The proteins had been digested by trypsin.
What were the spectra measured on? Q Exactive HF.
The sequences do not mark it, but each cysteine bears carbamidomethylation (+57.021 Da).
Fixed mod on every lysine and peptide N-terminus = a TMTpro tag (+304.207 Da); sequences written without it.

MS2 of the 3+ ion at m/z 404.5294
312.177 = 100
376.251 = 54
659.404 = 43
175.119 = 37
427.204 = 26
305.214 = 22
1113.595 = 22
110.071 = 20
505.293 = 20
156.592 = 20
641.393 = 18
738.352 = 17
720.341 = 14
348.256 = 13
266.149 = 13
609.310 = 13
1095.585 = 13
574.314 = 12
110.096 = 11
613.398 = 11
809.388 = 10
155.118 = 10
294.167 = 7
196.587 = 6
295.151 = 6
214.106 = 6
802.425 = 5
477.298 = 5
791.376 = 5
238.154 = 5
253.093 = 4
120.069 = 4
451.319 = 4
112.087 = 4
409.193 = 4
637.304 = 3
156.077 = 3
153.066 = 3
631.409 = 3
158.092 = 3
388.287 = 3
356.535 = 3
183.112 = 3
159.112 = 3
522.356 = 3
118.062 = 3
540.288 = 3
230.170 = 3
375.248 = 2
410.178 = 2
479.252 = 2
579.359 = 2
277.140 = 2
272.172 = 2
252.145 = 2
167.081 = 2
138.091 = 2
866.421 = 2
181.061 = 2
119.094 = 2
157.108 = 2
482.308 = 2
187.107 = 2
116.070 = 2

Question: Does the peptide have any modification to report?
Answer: Yes. Present: phosphorylation on S3.

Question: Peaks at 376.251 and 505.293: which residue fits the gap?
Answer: The spacing of 129.042 matches glutamate (E), whose residue mass is 129.043.

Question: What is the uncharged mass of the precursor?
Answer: It comes to 1210.566 Da, via (m/z − 1.00728) × 3.

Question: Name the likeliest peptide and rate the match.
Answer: AES(+79.97)LDHR
Est. probability: 99%

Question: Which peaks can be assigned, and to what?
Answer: 175.119 y1 | 312.177 y2 | 156.592 y2²⁺ | 427.204 y3 | 214.106 y3²⁺ | 540.288 y4 | 376.251 b1 | 505.293 b2 | 157.108 y1-H2O | 158.092 y1-NH3 | 294.167 y2-H2O | 295.151 y2-NH3 | 409.193 y3-H2O | 410.178 y3-NH3 | 609.310 y5-H3PO4 | 738.352 y6-H3PO4 | 574.314 b3-H3PO4 | 802.425 b5-H3PO4 | 348.256 a1 | 477.298 a2 | 253.093 int DH | 110.071 immonium H | 112.087 immonium R-NH3 | 305.214 tag ion

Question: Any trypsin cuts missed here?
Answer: Zero.